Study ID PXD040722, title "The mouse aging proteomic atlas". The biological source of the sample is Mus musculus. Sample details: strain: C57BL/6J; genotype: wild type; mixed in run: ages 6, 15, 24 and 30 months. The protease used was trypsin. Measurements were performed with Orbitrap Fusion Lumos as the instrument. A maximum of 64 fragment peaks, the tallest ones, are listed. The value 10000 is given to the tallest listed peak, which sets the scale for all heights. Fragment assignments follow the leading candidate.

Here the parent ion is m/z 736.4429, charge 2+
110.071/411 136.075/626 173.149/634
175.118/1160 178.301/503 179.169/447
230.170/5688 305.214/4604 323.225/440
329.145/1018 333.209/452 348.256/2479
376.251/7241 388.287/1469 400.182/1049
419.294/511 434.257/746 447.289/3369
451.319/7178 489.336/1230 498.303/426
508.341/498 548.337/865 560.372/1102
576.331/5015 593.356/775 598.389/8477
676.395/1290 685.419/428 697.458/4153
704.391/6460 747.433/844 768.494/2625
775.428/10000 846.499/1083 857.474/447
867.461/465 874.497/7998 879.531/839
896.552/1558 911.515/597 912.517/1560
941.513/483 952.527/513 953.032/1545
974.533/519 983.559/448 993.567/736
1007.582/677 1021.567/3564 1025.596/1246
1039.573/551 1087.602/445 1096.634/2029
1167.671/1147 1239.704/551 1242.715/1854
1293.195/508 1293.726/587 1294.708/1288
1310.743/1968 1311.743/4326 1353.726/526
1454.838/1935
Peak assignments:
451.319 y1 +K(tmtpro)
598.389 y2 +F
697.458 y3 +V
768.494 y4 +A
896.552 y5 +Q
1025.596 y6 +E
1096.634 y7 +A
376.251 b1 +(tmtpro)-A
447.289 b2 +A
576.331 b3 +E
704.391 b4 +Q
775.428 b5 +A
874.497 b6 +V
1021.567 b7 +F
879.531 y5-NH3
1007.582 y6-H2O
857.474 b6-NH3
348.256 a1
419.294 a2
548.337 a3
676.395 a4
747.433 a5
846.499 a6
993.567 a7
329.145 internal-AEQ
400.182 internal-AEQA
305.214 intact tag
Matches:
1. (tmtpro)-AAEQAVFK(tmtpro) (confidence 99%)
Elemental formula: C55[13C]14H112N12[15N]4O18
Precursor error: +1.4 ppm
Bond coverage: 7 of 7